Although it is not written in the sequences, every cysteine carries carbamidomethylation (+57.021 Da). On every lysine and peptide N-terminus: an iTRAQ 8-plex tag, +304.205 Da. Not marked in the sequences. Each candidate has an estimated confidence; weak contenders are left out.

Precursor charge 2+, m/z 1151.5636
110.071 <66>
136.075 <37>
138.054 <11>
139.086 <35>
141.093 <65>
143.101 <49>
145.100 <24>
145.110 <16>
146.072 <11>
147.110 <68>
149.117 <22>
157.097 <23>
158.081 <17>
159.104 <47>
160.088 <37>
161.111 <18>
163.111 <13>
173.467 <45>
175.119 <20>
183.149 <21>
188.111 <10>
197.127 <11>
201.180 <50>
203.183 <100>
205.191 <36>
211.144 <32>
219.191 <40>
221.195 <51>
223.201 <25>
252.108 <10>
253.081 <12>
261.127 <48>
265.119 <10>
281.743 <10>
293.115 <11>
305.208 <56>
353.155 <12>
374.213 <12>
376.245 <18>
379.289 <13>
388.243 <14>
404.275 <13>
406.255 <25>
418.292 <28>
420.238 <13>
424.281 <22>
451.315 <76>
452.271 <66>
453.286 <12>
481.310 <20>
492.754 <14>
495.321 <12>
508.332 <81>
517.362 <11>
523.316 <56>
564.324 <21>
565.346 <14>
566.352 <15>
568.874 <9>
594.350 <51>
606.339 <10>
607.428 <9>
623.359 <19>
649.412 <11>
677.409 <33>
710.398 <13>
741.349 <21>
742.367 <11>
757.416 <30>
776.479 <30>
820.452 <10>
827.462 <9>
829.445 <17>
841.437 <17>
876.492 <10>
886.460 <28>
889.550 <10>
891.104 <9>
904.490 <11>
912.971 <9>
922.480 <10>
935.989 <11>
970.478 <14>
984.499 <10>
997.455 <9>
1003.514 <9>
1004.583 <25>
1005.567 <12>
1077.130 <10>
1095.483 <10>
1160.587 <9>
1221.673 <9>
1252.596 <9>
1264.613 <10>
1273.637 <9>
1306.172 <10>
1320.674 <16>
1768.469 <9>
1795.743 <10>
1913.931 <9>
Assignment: FAAYFQQGDMESN(deam)GK
Match probability: 98%
Modified residues: deamidation on N13
Molecular formula: C88[13C]14H152N24[15N]2O32S
Theoretical neutral mass: 2301.1197 Da
Precursor error: -3.1 ppm
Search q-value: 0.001
Neutral mass: 2301.113 Da
Residues the ladder does not order: G8-D9, M10-E11
Peaks accounted for:
- y1 +K, 451.315
- y2 +G, 508.332
- y3 +N(deam), 623.359
- y4 +S, 710.398
- y6 +ME, 970.478
- b1 +F, 452.271
- b2 +A, 523.316
- b3 +A, 594.350
- b4 +Y, 757.416
- b5 +F, 904.490
- b7 +QQ, 1160.587
- y3-17, 606.339
- y9-18, 1252.596
- b5-18, 886.460
- a1, 424.281
- a2, 495.321
- a3, 566.352
- a5, 876.492
- Imm-Y, 136.075

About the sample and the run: The sample material stems from Sus scrofa domesticus. Weaned piglets were fed a control diet (1.31% lysine), a lysine-deficient diet (0.83%), or a lysine-deficient diet followed by rescue with the control level, to test whether satellite cells and the mTORC1 pathway mediate lysine-driven muscle growth. Longissimus dorsi muscle from day 28 was analysed by 8-plex iTRAQ proteomics, with the three diet groups multiplexed in each run. Conditions of this sample: run type: fraction series; strain: Duroc x Landrace x Large White crossbred; material: longissimus dorsi skeletal muscle; multiplexed diets: control (1.31% lysine), lysine deficiency (0.83% lysine), lysine rescue, pooled reference; fraction: 12. Proteins were subjected to digestion with trypsin. The spectra come from Orbitrap Fusion, and fragmentation was by HCD.